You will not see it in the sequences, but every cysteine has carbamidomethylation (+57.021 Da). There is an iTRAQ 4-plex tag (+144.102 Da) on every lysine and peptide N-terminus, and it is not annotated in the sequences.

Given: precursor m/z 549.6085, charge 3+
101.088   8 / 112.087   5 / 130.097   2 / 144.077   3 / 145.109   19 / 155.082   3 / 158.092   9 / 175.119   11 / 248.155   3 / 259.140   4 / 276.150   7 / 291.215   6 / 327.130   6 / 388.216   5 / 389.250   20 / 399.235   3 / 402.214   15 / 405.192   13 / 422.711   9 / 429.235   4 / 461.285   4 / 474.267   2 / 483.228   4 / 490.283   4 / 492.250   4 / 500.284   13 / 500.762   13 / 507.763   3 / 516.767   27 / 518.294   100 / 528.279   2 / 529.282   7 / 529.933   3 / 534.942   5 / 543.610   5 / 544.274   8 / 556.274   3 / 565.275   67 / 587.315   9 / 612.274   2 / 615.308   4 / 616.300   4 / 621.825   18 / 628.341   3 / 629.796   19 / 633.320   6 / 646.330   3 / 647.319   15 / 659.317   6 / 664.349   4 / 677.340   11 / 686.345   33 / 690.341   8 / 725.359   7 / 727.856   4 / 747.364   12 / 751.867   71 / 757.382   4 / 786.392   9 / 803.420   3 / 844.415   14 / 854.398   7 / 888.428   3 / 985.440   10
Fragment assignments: y1 +R = 175.119, y3 +IT = 389.250, y4 +E = 518.294, y5 +N[+0.9840] = 633.320, y6 +G = 690.341, y7 +G = 747.364, y8 +P = 844.415, y8^2+ = 422.711, y9^2+ +R = 500.762, y11^2+ +LE = 621.825, b1 +M = 276.150, b2 +E = 405.192, b4 +LE = 647.319, b5 +R = 803.420, b5^2+ = 402.214, b8^2+ +PGG = 507.763, b9^2+ +N[+0.9840] = 565.275, b10^2+ +E = 629.796, y1-NH3 = 158.092, y2-NH3 = 259.140, y4-H2O = 500.284, y5-H2O = 615.308, y9-NH3^2+ = 492.250, b5-NH3 = 786.392, b9-H2O^2+ = 556.274, b12-H2O^2+ = 727.856, a1 = 248.155, a3 = 490.283, precursor-H2O^3+ = 543.610, internal-PG = 155.082, internal-PGGN[+0.9840] = 327.130, internal-LER = 399.235, internal-ELER = 528.279, imm R-NH3 = 112.087, tag ion = 145.109
Sequence: MELERPGGN[+0.9840]EITR, 90%
Mods: deamidation on N9
Cleavages seen: 10 of 12
Source protein: Fibrinogen alpha chain (FGA, P02671)

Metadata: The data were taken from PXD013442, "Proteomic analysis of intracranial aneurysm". The sample derives from Homo sapiens. Sample details: material: brain vessel tissue; groups in itraq mix: control and three intracranial aneurysm subgroups (pooled). For digestion, trypsin was used. The instrument in this experiment was LTQ Orbitrap; ions were fragmented by HCD.